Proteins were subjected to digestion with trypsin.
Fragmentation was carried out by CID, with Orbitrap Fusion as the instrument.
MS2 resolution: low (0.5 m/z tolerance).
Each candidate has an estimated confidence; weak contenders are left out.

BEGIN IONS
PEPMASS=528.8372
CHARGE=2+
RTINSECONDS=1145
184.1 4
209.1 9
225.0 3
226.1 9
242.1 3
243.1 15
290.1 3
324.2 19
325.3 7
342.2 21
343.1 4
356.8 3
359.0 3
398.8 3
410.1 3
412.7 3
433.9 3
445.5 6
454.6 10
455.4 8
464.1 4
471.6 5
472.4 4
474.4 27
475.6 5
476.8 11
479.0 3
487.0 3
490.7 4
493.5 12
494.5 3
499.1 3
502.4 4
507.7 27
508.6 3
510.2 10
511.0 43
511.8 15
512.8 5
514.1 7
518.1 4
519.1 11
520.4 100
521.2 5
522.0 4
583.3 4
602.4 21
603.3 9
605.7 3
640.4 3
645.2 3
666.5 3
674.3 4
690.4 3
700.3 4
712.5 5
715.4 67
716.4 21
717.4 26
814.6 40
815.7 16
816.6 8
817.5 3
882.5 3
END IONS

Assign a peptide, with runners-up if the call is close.
NKVIKEVAR, probability 99%

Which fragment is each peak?
b2-NH3 226.1, b2 243.1, b3-H2O 324.2, b3 342.2, y4 474.4, y4+i 475.6, b5 583.3, y5 602.4, y5+i 603.3, b6 712.5, y6 715.4, y6+i 716.4, y7 814.6, y7+i 815.7, b8 882.5

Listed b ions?
b2, b3, b5, b6 and b8.